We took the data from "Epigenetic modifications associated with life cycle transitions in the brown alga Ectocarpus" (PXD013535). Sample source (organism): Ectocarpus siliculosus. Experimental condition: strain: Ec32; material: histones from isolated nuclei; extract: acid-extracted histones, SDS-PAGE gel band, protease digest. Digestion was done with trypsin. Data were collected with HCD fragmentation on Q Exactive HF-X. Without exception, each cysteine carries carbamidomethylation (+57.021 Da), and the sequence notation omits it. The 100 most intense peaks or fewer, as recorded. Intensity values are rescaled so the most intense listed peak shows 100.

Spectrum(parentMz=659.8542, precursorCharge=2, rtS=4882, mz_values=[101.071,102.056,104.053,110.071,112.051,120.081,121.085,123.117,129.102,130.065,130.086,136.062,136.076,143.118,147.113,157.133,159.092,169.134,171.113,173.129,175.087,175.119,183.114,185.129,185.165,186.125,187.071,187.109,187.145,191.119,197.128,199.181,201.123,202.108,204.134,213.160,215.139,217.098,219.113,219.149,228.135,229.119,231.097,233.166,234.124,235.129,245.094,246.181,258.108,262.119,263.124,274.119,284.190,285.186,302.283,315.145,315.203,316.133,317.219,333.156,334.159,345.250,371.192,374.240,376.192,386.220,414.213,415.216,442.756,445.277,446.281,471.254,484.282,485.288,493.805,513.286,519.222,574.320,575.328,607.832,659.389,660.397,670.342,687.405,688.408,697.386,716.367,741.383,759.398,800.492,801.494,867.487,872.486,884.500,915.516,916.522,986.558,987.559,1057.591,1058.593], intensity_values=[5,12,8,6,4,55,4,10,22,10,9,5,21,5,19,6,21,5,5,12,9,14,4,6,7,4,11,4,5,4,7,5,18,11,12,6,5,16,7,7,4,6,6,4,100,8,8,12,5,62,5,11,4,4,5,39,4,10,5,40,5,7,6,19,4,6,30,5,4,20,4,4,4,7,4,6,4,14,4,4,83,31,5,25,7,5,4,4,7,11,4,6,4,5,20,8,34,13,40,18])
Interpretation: NFAADILEAGLGK
ID confidence: near certain
Alternatives: n/a
Mods: none | Elemental formula: C59H95N15O19 | Calculated monoisotopic mass: 1317.6929 Da | Matched intensity: 59% | Bonds covered: 11 of 12 | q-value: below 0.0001 | From protein: Uncharacterized protein (Esi_0174_0005, D8LGL1) | Species: Ectocarpus siliculosus | Order not shown by the fragments: N1-F2
Peaks accounted for: 147.113 = y1 | 204.134 = y2 | 317.219 = y3 | 374.240 = y4 | 445.277 = y5 | 574.320 = y6 | 687.405 = y7 | 800.492 = y8 | 915.516 = y9 | 986.558 = y10 | 1057.591 = y11 | 262.119 = b2 | 333.156 = b3 | 519.222 = b5 | 129.102 = y1-H2O | 130.086 = y1-NH3 | 186.125 = y2-H2O | 187.109 = y2-NH3 | 245.094 = b2-NH3 | 315.145 = b3-H2O | 316.133 = b3-NH3 | 234.124 = a2 | 143.118 = internal GL-CO | 171.113 = internal GL | 187.071 = internal AD | 191.119 = internal FA-CO | 201.123 = internal DI-CO | 219.113 = internal FA | 228.135 = internal GLG | 229.119 = internal DI | 258.108 = internal AAD | 371.192 = internal AADI | 102.056 = Imm-E | 120.081 = Imm-F | 121.085 = Imm-F+i | 235.129 = a2+i | 263.124 = b2+i | 334.159 = b3+i | 446.281 = y5+i | 575.328 = y6+i | 688.408 = y7+i | 801.494 = y8+i | 916.522 = y9+i | 987.559 = y10+i | 1058.593 = y11+i